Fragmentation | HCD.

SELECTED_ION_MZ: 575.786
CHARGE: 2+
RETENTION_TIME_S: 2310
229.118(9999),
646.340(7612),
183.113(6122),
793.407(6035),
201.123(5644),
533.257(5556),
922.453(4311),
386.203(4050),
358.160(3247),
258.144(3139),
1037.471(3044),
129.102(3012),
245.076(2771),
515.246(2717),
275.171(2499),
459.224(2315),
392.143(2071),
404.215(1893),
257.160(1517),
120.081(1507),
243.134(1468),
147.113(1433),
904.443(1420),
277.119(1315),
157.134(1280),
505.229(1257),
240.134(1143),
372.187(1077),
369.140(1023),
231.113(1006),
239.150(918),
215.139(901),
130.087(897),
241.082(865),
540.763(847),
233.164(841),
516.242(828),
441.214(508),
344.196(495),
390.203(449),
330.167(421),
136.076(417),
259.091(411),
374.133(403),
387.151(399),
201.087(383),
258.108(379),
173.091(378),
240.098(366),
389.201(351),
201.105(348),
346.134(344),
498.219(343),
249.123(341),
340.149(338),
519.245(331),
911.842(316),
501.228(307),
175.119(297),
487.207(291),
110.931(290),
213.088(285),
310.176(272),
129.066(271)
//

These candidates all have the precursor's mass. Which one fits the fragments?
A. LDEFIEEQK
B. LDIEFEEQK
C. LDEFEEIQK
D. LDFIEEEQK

A: LDEFIEEQK.

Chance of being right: 0.99
Marked peaks: 147.113 (y1), 275.171 (y2), 404.215 (y3), 533.257 (y4), 646.340 (y5), 793.407 (y6), 922.453 (y7), 1037.471 (y8), 519.245 (y8++), 229.118 (b2), 358.160 (b3), 505.229 (b4), 129.102 (y1-H2O), 130.087 (y1-NH3), 257.160 (y2-H2O), 258.144 (y2-NH3), 386.203 (y3-H2O), 515.246 (y4-H2O), 904.443 (y7-H2O), 340.149 (b3-H2O), 201.123 (a2), 330.167 (a3), 215.139 (IE-CO internal), 240.098 (EQ-H2O internal), 241.082 (EE-H2O internal), 243.134 (IE internal), 245.076 (DE internal), 249.123 (EF-CO internal), 258.108 (EQ internal), 259.091 (EE internal), 277.119 (EF internal), 369.140 (EEQ-H2O internal), 374.133 (DEF-H2O internal), 387.151 (EEQ internal), 390.203 (EFI internal), 392.143 (DEF internal), 120.081 (immonium F)